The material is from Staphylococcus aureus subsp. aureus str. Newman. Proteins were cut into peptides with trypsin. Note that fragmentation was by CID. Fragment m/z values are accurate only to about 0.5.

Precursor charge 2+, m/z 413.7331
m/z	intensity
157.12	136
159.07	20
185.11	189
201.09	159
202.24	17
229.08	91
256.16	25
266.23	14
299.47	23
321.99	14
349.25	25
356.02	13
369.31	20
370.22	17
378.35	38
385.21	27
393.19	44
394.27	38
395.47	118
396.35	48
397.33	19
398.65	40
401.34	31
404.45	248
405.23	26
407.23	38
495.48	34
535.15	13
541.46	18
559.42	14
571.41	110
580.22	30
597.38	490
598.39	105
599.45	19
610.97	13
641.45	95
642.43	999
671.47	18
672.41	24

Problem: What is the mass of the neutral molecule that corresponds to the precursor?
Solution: 825.452 Da; that is (m/z − 1.00728) times 2.

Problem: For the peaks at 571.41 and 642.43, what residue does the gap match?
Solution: The interval measures 71.02 and matches alanine (A), residue mass 71.04.

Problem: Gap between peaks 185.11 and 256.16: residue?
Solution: The separation is 71.05, consistent with alanine (A) at residue mass 71.04.

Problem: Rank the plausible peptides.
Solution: ALAGDLMK(+8.01)
Probability: 0.98
Other contenders: none in contention

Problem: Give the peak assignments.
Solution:
157.12,a2
185.11,b2
256.16,b3
378.35,y7++
571.41,y5
642.43,y6
672.41,b7